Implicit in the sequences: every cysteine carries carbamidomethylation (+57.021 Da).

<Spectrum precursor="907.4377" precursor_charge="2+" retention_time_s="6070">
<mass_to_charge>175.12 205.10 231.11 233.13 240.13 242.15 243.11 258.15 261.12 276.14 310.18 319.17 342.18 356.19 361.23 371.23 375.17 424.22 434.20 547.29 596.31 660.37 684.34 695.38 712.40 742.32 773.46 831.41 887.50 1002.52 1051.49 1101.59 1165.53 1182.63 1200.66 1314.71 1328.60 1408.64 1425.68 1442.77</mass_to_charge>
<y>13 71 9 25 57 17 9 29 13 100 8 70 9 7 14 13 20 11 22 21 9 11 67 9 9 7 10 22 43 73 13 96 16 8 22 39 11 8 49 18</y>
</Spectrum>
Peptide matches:
#1 FGALPYNGYFPYNYK (99%)
Elemental formula: C91H116N18O22 | Monoisotopic mass: 1812.8512 Da | Neutral mass: 1812.861 Da | Stretches of unproven order: F1-G2, L4-P5, G8-Y9, P11-Y12, Y14-K15
Peak annotations:
310.18	y(2)
424.22	y(3)
684.34	y(5)
831.41	y(6)
1051.49	y(8)
1165.53	y(9)
1328.60	y(10)
205.10	b(2)
276.14	b(3)
1408.64	y(11)-NH3
242.15	int. GAL
375.17	int. PYN
742.32	int. PYNGYF

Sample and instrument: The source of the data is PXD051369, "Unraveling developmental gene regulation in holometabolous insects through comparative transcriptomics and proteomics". organism=Bombyx mori. Conditions of this sample: material: whole animal; time: pupa, day 3 post-pupation; stage: pupa. The proteins underwent trypsin digestion. Instrument and fragmentation method: Orbitrap Exploris 480, HCD.